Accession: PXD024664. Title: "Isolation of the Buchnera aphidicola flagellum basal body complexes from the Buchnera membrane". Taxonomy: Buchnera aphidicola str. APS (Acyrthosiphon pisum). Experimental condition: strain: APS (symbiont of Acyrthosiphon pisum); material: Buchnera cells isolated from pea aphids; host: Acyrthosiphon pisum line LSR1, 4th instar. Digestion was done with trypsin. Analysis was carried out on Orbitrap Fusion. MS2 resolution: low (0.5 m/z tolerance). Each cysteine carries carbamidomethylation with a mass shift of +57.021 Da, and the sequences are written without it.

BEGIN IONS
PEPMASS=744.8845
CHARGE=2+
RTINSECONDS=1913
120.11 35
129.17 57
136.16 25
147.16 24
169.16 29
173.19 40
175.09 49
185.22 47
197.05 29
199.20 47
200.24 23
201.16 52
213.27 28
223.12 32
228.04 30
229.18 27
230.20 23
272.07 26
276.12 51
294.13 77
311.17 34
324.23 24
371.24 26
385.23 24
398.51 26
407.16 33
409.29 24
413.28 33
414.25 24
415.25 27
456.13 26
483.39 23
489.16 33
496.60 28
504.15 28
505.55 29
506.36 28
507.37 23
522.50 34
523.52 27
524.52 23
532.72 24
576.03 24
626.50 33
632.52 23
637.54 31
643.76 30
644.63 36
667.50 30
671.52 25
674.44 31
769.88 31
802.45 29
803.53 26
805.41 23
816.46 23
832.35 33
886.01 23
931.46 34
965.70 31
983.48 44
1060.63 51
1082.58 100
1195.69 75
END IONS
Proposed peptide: GVHIVTMNDYLAR
Reliability: near certain
Mods: none; Chemical formula: C65H105N19O19S; Mass error: -0.7 ppm; Intensity explained: 29%; Source protein: Protein translocase subunit SecA (secA, P57297); Residues: 125-137
Interpreted peaks: 129.17: a2; 136.16: imm. Y; 175.09: y1; 276.12: b3-H2O; 294.13: b3; 407.16: b4; 483.39: y8-H2O²⁺; 506.36: b5; 522.50: y4; 637.54: y5; 983.48: y8; 1082.58: y9; 1195.69: y10